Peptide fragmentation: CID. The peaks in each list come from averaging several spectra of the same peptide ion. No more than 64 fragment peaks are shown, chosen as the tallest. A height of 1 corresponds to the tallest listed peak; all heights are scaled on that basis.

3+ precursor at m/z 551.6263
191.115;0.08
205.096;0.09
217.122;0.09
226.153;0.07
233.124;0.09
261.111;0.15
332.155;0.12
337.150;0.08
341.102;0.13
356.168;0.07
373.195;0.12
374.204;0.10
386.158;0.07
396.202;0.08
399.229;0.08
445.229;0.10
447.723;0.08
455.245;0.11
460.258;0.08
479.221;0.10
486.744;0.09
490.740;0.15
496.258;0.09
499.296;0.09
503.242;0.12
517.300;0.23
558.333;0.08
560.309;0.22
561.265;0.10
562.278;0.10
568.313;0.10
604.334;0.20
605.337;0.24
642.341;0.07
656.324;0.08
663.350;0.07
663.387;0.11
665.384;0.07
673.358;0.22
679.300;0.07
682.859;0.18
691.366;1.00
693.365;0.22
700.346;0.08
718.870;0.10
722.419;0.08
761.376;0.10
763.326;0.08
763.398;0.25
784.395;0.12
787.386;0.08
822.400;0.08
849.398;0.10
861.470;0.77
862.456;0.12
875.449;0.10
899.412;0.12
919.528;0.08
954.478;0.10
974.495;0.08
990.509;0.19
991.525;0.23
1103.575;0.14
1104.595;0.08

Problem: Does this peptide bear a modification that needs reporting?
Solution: No.

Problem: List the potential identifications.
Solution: AFAPYLEGLSSTQLR 99%

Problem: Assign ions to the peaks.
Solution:
a2	191.115
int. APY	332.155
int. PYL	374.204
y3-NH3	399.229
y12(3+)	455.245
int. FAPY	479.221
y9-H2O(2+)	486.744
y4-H2O	499.296
int. PYLE	503.242
y4	517.300
y5	604.334
b6	663.350
y6-H2O	673.358
y6	691.366
b8	849.398
y8	861.470
y9	990.509
y9 iso1	991.525
y10	1103.575
y10 iso1	1104.595